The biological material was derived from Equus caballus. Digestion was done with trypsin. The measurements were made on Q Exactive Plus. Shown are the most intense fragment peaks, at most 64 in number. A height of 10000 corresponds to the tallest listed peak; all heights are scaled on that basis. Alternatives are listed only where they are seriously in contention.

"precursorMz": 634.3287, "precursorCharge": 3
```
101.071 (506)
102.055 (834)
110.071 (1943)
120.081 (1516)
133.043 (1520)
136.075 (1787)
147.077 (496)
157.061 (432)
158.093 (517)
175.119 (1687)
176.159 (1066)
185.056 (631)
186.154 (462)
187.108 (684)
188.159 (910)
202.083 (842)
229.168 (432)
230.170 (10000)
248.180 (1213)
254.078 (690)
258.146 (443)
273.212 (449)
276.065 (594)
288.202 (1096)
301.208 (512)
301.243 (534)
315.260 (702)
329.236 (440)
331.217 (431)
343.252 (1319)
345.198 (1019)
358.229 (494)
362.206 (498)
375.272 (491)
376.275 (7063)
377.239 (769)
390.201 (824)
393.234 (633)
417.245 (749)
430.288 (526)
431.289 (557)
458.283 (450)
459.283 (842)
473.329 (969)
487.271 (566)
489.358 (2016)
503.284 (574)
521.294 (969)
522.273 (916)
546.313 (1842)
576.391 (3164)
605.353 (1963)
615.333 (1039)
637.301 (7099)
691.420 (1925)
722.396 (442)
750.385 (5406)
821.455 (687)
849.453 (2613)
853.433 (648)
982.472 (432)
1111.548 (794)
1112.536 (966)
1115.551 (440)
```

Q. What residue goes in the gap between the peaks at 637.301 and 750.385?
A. The observed gap, 113.084, agrees with the residue mass of leucine or isoleucine (L/I), 113.084.

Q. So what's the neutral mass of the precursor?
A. 1899.964 Da, calculated as (m/z − 1.00728) × 3.

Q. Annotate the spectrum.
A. 376.275 = y1 +K[+229.1629], 489.358 = y2 +L, 576.391 = y3 +S, 691.420 = y4 +D, 393.234 = b1 +[+229.1629]-Y, 522.273 = b2 +E, 637.301 = b3 +D, 750.385 = b4 +L, 849.453 = b5 +V, 821.455 = a5, 102.055 = E immonium, 133.043 = C(cam) immonium, 136.075 = Y immonium, 230.170 = intact tag

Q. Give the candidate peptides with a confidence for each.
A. {"[+229.1629]-YEDLVSNC[+57.0215]DSLK[+229.1629]": 0.99}

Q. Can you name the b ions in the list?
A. b1, b2, b3, b4 and b5.

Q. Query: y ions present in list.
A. y1, y2, y3 and y4.

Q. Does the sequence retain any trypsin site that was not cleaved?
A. The peptide contains none.